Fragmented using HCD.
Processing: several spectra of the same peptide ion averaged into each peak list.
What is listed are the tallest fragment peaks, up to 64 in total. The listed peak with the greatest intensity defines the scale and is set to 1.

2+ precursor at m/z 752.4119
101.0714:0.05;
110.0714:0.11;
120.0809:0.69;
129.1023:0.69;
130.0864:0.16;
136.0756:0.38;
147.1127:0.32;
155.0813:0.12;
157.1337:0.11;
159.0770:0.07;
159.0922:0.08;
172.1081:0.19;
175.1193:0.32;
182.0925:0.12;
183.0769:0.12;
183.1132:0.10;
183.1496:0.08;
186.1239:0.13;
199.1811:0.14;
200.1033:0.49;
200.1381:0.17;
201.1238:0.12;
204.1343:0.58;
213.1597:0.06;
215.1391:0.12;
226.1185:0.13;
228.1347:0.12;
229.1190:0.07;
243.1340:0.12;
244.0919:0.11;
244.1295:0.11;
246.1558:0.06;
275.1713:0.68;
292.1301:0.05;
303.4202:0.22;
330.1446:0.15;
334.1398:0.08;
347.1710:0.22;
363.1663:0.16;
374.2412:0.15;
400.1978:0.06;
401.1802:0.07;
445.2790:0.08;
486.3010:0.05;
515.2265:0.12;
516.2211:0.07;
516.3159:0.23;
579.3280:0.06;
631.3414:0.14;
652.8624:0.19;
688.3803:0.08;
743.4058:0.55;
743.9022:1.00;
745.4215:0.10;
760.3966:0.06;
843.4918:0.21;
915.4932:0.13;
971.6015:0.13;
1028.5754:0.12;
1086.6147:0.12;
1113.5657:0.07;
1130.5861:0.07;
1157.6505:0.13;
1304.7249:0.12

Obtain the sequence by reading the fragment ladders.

The precursor at m/z 752.4119 with charge 2+ has a neutral mass of 1502.809 Da.

y ladder (C-terminus first), start = water + proton (19.018):
y1 147.1127: +128.0949 = K
y2 204.1343: +57.0216 = G
y3 275.1713: +71.0370 = A
y4 374.2412: +99.0699 = V
y5 445.2790: +71.0378 = A
y6 516.3159: +71.0369 = A
y7 631.3414: +115.0255 = D
y9 843.4918: +212.1504 = a mass that would fit L/I + V
y10 971.6015: +128.1097 = K
y11 1086.6147: +115.0132 = D
y12 1157.6505: +71.0358 = A
y13 1304.7249: +147.0744 = F
Final y -> MH+: 199.09 = a mass that would fit A + Q

From the N-terminus, the b series, with one proton (1.007) as its origin:
b2 200.1033: +199.0960 = a mass that would fit A + Q
b3 347.1710: +147.0677 = F
b(n) 760.3966: +413.2256 = an unresolved gap
b(n) 1130.5861: +370.1895 = an unresolved gap

Between the cleavages of b 760.3966 and y 843.4918, by the precursor mass: 99.06 = V
Between the cleavages of b 760.3966 and y 631.3414, by the precursor mass: 113.09 = L/I

Putting the steps together: <199.0960>FADKVLDAAVAGK. This is not a full sequence. Read L as L or I.

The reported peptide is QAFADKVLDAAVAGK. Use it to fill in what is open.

- QA: calculated 199.096, observed 199.0960
The whole peptide comes to 1502.809 Da, against 1502.809 measured.

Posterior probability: 99%
Peak assignments:
mz,ion
101.07,a1
120.08,imm. F
129.10,y1-H2O
130.09,y1-NH3
147.11,y1
172.11,a2
182.09,b2-H2O
183.08,b2-NH3
186.12,y2-H2O
200.10,b2
201.12,int. LD-CO
204.13,y2
213.16,int. VL
228.13,int. VAG
229.12,int. LD
244.13,int. DK
275.17,y3
330.14,b3-NH3
334.14,int. FAD
347.17,b3
374.24,y4
400.20,b4-H2O
401.18,b4-NH3
445.28,y5
486.30,y10++
515.23,b5-H2O
516.22,b5-H2O isotope
516.32,y6
579.33,y12++
631.34,y7
652.86,y13++
688.38,y14++
743.41,p-H2O++
743.90,p-NH3++
760.40,b7
843.49,y9
971.60,y10
1086.61,y11
1113.57,b11-NH3
1130.59,b11
1157.65,y12
1304.72,y13